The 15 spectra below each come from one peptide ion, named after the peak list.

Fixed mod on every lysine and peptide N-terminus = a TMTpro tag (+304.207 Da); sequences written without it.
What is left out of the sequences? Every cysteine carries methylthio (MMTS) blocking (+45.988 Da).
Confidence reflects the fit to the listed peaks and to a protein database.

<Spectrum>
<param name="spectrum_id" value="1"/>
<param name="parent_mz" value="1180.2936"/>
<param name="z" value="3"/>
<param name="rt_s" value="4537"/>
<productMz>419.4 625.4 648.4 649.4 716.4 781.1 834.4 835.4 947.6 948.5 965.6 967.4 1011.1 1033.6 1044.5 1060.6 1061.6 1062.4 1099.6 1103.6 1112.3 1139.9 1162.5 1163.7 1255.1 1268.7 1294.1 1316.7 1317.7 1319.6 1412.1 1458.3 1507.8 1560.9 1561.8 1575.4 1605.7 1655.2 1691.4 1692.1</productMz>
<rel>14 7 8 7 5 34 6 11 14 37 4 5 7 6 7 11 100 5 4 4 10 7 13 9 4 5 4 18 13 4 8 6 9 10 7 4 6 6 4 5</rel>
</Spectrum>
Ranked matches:
  NPSLPSKLDPFESSDPFSSSSVSSK, fairly confident, 90%
Labelled peaks: 419.4 (b1) | 625.4 (y3) | 716.4 (b4) | 781.1 (b9 2+) | 1011.1 (b13 2+) | 1112.3 (b15 2+) | 1268.7 (b18-H2O 2+) | 1316.7 (y10) | 1317.7 (y10 iso1) | 1412.1 (y21 2+) | 1560.9 (b9 or y24 2+) | 1605.7 (y13)

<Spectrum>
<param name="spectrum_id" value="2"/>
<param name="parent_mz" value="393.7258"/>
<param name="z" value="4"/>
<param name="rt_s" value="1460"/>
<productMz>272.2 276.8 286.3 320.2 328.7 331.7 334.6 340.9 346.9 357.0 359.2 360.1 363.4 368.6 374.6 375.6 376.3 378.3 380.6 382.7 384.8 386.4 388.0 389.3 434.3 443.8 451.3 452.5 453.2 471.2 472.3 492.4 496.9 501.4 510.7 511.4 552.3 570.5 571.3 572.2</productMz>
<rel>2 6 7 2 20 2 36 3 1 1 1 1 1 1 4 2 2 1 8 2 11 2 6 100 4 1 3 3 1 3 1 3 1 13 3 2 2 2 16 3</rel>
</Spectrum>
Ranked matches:
  EHPGGTHTK, fairly confident, 90%
Labelled peaks: 328.7 (y7-H2O 3+) | 334.6 (y7 3+ or b3 2+) | 389.3 (precursor-H2O 4+) | 451.3 (y1) | 501.4 (y7 2+) | 510.7 (b7 2+) | 571.3 (b2) | 572.2 (b2 iso1)

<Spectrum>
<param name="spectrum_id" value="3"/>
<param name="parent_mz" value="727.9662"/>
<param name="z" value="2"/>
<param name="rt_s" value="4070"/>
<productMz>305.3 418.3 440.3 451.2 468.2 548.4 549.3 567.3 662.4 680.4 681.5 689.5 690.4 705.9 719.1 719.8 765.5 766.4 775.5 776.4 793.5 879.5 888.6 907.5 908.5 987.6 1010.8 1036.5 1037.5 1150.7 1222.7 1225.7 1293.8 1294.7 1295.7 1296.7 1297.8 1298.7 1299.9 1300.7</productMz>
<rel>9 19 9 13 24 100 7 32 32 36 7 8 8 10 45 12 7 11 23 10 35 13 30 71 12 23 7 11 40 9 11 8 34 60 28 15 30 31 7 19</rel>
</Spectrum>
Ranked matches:
  YVLLNPK, confident, 99%
Labelled peaks: 440.3 (a1) | 451.2 (y1) | 468.2 (b1) | 548.4 (y2) | 567.3 (b2) | 662.4 (y3) | 680.4 (b3) | 681.5 (b3 iso1) | 719.1 (precursor-H2O 2+) | 765.5 (a4) | 775.5 (y4) | 776.4 (y4 iso1) | 793.5 (b4) | 879.5 (a5) | 888.6 (y5) | 907.5 (b5) | 908.5 (b5 iso1) | 987.6 (y6)

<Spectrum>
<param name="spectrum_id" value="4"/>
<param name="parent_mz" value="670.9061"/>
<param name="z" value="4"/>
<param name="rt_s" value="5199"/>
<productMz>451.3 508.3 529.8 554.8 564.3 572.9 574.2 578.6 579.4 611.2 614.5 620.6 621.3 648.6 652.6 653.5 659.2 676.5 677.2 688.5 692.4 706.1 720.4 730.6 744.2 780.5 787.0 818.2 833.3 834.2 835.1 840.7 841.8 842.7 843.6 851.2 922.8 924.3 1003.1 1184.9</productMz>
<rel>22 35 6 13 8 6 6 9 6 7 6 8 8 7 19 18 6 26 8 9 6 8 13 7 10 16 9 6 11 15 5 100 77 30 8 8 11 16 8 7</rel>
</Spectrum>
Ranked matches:
  FKMPEMSIKPQK, confident, 99%
Labelled peaks: 451.3 (y1) | 508.3 (b3 2+) | 554.8 (y4 2+) | 621.3 (b5 2+) | 676.5 (y3) | 720.4 (y7 2+) | 730.6 (b7 2+) | 744.2 (y11 3+ or b11 3+) | 787.0 (b8 2+) | 833.3 (y9 2+) | 1003.1 (b9 2+)

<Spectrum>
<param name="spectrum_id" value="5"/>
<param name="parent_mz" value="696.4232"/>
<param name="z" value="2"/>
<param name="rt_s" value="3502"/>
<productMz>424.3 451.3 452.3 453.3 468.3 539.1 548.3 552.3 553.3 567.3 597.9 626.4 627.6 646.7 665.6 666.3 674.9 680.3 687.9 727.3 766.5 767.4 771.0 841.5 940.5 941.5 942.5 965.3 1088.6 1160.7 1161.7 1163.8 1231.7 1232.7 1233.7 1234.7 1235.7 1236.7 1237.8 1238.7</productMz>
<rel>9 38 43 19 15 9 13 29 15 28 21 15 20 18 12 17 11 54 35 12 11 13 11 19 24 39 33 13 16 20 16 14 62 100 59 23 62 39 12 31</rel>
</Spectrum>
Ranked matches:
  FSSTLTK, confident, 99%
Labelled peaks: 424.3 (a1) | 451.3 (y1) | 452.3 (b1) | 552.3 (y2) | 626.4 (b3) | 665.6 (y3) | 687.9 (precursor-H2O 2+) | 727.3 (b4) | 766.5 (y4) | 940.5 (y6) | 941.5 (b6)

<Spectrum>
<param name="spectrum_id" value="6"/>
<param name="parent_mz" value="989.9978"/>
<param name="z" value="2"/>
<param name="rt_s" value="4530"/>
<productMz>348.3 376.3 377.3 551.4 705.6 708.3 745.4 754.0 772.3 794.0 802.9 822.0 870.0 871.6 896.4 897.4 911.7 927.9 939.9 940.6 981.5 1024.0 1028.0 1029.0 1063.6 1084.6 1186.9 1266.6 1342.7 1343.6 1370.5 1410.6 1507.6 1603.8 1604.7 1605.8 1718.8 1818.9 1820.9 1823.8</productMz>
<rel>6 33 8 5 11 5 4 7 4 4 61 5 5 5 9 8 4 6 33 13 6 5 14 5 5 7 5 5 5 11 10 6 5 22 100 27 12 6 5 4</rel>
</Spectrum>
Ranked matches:
  APPPSLTDCIGTVDSR, fairly confident, 90%
Labelled peaks: 348.3 (a1) | 376.3 (b1) | 705.6 (y13 2+) | 754.0 (y14 2+) | 802.9 (y15 2+) | 896.4 (y8) | 940.6 (a7) | 1603.8 (y15)

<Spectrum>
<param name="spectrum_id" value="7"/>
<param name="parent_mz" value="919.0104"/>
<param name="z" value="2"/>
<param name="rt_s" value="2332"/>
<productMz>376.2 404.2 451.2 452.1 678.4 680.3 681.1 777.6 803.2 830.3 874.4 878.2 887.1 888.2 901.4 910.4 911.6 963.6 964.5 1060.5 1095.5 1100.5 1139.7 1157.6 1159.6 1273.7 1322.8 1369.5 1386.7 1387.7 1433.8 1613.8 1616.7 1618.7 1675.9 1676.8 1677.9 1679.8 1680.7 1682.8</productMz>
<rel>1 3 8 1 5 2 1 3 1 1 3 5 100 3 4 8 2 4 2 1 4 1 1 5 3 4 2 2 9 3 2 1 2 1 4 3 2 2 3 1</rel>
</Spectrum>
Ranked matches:
  VM[+15.9949]EGHGEVNIK, confident, 99%
Labelled peaks: 404.2 (b1) | 451.2 (y1) | 452.1 (y1 iso1) | 678.4 (y3) | 680.3 (b3) | 777.6 (y4) | 874.4 (b5) | 963.6 (y6) | 964.5 (y6 iso1) | 1060.5 (b7) | 1157.6 (y8) | 1159.6 (b8) | 1273.7 (b9) | 1369.5 (b10-NH3) | 1386.7 (b10) | 1387.7 (b10 iso1)

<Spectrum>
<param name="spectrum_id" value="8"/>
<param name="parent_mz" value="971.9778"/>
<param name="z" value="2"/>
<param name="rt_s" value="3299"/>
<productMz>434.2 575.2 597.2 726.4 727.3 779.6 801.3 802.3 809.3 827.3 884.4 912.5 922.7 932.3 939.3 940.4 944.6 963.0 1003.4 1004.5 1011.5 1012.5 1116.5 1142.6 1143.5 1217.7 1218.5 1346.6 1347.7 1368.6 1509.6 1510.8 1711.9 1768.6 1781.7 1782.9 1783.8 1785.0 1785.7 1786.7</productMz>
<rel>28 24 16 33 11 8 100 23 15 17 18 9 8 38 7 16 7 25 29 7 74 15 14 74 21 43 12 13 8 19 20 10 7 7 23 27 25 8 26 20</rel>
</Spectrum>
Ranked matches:
  EYETLAMPEGSQAGR, confident, 99%
Labelled peaks: 434.2 (b1) | 575.2 (y6) | 597.2 (b2) | 726.4 (b3) | 727.3 (b3 iso1) | 801.3 (y8) | 802.3 (y8 iso1) | 809.3 (b4-H2O) | 827.3 (b4) | 912.5 (a5) | 932.3 (y9) | 940.4 (b5) | 963.0 (precursor-H2O 2+) | 1003.4 (y10) | 1004.5 (y10 iso1) | 1011.5 (b6) | 1012.5 (b6 iso1) | 1116.5 (y11) | 1142.6 (b7) | 1143.5 (b7 iso1) | 1217.7 (y12) | 1218.5 (y12 iso1) | 1346.6 (y13) | 1347.7 (y13 iso1) | 1368.6 (b9) | 1509.6 (y14) | 1510.8 (y14 iso1) | 1711.9 (b13) | 1768.6 (b14)

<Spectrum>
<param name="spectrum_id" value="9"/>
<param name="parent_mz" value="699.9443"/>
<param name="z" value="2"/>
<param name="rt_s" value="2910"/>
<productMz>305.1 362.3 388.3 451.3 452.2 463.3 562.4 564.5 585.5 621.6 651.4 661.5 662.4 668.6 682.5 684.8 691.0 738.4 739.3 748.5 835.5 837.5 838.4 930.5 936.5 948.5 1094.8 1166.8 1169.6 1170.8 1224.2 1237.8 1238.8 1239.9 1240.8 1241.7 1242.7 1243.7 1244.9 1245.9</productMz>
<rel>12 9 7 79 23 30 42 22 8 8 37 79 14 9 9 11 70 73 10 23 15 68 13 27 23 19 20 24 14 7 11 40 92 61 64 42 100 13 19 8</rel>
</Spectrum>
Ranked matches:
  GTVVSSIK, confident, 99%
Labelled peaks: 362.3 (b1) | 451.3 (y1) | 452.2 (y1 iso1) | 463.3 (b2) | 562.4 (b3) | 564.5 (y2) | 651.4 (y3) | 661.5 (b4) | 662.4 (b4 iso1) | 691.0 (precursor-H2O 2+) | 738.4 (y4) | 739.3 (y4 iso1) | 748.5 (b5) | 835.5 (b6) | 837.5 (y5) | 838.4 (y5 iso1) | 930.5 (b7-H2O) | 936.5 (y6) | 948.5 (b7)

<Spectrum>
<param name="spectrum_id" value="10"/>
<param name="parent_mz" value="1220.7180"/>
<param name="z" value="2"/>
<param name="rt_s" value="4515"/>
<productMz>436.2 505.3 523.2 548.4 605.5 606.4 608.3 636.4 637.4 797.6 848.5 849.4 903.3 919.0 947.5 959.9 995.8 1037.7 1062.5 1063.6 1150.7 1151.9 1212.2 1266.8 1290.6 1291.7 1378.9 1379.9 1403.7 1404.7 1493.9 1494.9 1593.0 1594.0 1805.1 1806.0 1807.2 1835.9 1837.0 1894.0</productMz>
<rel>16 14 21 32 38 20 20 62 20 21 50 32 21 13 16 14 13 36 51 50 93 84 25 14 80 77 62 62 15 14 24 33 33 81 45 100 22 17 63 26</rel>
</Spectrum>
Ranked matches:
  MSLPDVDLDLKGPK, confident, 99%
Labelled peaks: 436.2 (b1) | 505.3 (b2-H2O) | 523.2 (b2) | 548.4 (y2) | 605.5 (y3) | 606.4 (y3 iso1) | 608.3 (a3) | 636.4 (b3) | 637.4 (b3 iso1) | 848.5 (b5) | 849.4 (b5 iso1) | 903.3 (y11 2+) | 919.0 (b11 2+) | 947.5 (b6) | 959.9 (y12 2+) | 995.8 (b13 2+) | 1037.7 (y4) | 1062.5 (b7) | 1150.7 (y5) | 1151.9 (y5 iso1) | 1290.6 (b9) | 1291.7 (b9 iso1) | 1378.9 (y7) | 1379.9 (y7 iso1) | 1403.7 (b10) | 1404.7 (b10 iso1) | 1493.9 (y8) | 1593.0 (y9) | 1805.1 (y11) | 1835.9 (b11)

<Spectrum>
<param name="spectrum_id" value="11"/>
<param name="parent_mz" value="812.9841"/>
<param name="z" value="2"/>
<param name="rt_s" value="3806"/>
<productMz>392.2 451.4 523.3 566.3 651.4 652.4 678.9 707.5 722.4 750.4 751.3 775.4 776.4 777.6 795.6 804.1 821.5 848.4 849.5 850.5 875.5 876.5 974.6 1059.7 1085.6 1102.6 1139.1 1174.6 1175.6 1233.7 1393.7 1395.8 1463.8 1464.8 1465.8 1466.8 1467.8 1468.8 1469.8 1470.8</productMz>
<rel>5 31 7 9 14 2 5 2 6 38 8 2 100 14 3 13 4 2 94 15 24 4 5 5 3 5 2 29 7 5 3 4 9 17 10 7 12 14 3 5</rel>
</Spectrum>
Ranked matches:
  SMQVVPLDK, confident, 99%
Labelled peaks: 392.2 (b1) | 451.4 (y1) | 523.3 (b2) | 566.3 (y2) | 651.4 (b3) | 652.4 (b3 iso1) | 722.4 (a4) | 750.4 (b4) | 751.3 (b4 iso1) | 776.4 (y4) | 777.6 (y4 iso1) | 804.1 (precursor-H2O 2+) | 821.5 (a5) | 849.5 (b5) | 850.5 (b5 iso1) | 875.5 (y5) | 876.5 (y5 iso1) | 974.6 (y6) | 1059.7 (b7) | 1085.6 (y7-NH3) | 1102.6 (y7) | 1174.6 (b8) | 1175.6 (b8 iso1) | 1233.7 (y8)

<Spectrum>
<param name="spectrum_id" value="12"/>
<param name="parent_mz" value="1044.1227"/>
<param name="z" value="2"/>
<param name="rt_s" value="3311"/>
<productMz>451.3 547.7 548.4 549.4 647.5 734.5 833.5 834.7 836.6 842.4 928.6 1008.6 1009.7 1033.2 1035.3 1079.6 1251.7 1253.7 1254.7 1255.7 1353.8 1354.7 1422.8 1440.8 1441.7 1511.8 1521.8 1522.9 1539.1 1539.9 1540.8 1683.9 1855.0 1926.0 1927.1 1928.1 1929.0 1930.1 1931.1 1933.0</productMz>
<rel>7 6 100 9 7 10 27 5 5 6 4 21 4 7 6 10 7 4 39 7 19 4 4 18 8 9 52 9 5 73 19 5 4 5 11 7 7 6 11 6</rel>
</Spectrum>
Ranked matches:
  VKGDMDVSVPK, confident, 99%
Labelled peaks: 451.3 (y1) | 548.4 (y2) | 549.4 (y2 iso1) | 647.5 (y3) | 734.5 (y4) | 833.5 (y5) | 834.7 (y5 iso1) | 836.6 (b2) | 842.4 (y10 2+) | 1008.6 (b4) | 1009.7 (b4 iso1) | 1035.3 (precursor-H2O 2+) | 1079.6 (y7) | 1251.7 (y9) | 1254.7 (b6) | 1255.7 (b6 iso1) | 1353.8 (b7) | 1354.7 (b7 iso1) | 1422.8 (b8-H2O) | 1440.8 (b8) | 1441.7 (b8 iso1) | 1511.8 (a9) | 1521.8 (b9-H2O) | 1522.9 (b9-H2O iso1) | 1539.9 (b9) | 1540.8 (b9 iso1) | 1683.9 (y10)

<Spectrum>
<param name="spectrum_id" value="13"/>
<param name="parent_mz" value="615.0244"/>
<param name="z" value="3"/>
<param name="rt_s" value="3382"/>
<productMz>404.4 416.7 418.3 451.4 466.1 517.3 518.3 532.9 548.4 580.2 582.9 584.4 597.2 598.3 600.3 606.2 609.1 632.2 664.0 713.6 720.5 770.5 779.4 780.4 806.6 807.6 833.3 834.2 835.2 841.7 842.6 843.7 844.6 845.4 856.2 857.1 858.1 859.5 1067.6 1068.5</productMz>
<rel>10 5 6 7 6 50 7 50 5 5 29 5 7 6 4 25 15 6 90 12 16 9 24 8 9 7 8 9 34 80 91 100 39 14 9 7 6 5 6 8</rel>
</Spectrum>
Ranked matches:
  VLFDKDVNER, confident, 99%
Labelled peaks: 404.4 (b1) | 418.3 (y3) | 517.3 (y4) | 518.3 (y4 iso1) | 532.9 (y6 2+) | 606.2 (b5 2+) | 609.1 (precursor-H2O 3+) | 632.2 (y5) | 664.0 (y8 2+ or b6 2+) | 713.6 (b7 2+) | 720.5 (y9 2+) | 770.5 (b8 2+) | 779.4 (b4) | 780.4 (b4 iso1) | 835.2 (b9 2+)

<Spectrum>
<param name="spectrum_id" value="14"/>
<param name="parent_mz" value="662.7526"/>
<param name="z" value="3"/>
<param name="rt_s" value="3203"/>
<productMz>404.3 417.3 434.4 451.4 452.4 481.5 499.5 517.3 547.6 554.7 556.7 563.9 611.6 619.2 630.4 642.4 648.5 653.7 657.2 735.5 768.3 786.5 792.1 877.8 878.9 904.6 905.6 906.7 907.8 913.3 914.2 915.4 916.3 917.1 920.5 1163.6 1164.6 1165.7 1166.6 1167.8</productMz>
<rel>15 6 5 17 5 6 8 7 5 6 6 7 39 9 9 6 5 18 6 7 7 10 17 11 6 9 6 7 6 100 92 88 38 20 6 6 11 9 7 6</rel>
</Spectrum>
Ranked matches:
  VLLTEENKK, fairly confident, 90%
Labelled peaks: 404.3 (b1) | 434.4 (y1-NH3) | 451.4 (y1) | 452.4 (y1 iso1) | 517.3 (b2) | 563.9 (y4 2+) | 630.4 (b3) | 735.5 (y7 2+) | 792.1 (y8 2+)

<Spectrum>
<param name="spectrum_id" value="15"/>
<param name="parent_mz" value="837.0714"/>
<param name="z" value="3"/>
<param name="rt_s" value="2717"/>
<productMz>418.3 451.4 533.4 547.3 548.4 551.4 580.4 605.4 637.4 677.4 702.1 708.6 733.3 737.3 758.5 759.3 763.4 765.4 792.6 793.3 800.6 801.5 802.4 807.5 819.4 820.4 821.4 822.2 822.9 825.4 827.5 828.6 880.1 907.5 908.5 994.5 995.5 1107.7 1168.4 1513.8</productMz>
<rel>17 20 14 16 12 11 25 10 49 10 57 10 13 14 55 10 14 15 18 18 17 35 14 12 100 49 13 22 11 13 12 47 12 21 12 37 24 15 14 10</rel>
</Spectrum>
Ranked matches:
  IHQDSESGDELSSSSTEQIR, fairly confident, 90%
Labelled peaks: 418.3 (b1) | 551.4 (b7 2+) | 637.4 (b9 2+) | 702.1 (b10 2+) | 733.3 (y6) | 758.5 (b11 2+) | 820.4 (y7) | 821.4 (y7 iso1) | 880.1 (b14-H2O 2+) | 907.5 (y8) | 908.5 (y8 iso1) | 994.5 (y9) | 995.5 (y9 iso1) | 1107.7 (y10) | 1168.4 (b19 2+)

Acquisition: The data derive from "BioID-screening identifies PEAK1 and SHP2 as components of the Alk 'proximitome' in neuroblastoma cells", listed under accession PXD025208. Species sampled: Homo sapiens. The sample: strain: neuroblastoma cell line expressing inducible ALK-BirA*; material: cells; extract: streptavidin pull-down of biotinylated proteins. Proteins were digested with trypsin. Spectra from Orbitrap Fusion Lumos, fragmentation method CID. Low-resolution MS/MS; allow 0.5 m/z on fragment masses.